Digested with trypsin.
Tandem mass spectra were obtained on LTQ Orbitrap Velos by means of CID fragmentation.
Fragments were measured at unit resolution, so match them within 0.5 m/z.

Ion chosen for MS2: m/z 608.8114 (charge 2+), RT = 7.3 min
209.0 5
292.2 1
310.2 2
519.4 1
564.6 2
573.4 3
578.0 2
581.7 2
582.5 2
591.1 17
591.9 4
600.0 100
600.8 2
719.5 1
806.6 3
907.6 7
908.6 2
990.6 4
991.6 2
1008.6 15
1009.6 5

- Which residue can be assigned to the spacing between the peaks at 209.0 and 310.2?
  Peak-to-peak difference 101.2; matches threonine (T), residue mass 101.0.

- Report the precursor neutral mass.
  Take the m/z, subtract 1.00728, multiply what remains by 2, and you get 1215.608 Da.

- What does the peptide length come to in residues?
  12 residues long.

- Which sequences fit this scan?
  1) AHTTSTVAATEK: confident

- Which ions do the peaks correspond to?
  b(2) at 209.0, b(3)-H2O at 292.2, b(3) at 310.2, y(5) at 519.4, y(11)²⁺ at 573.4, parent-H2O²⁺ at 600.0, y(7) at 719.5, y(8) at 806.6, y(9) at 907.6, y(9) 13C at 908.6, y(10)-H2O at 990.6, y(10) at 1008.6, y(10) 13C at 1009.6

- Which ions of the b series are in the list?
  b2 and b3.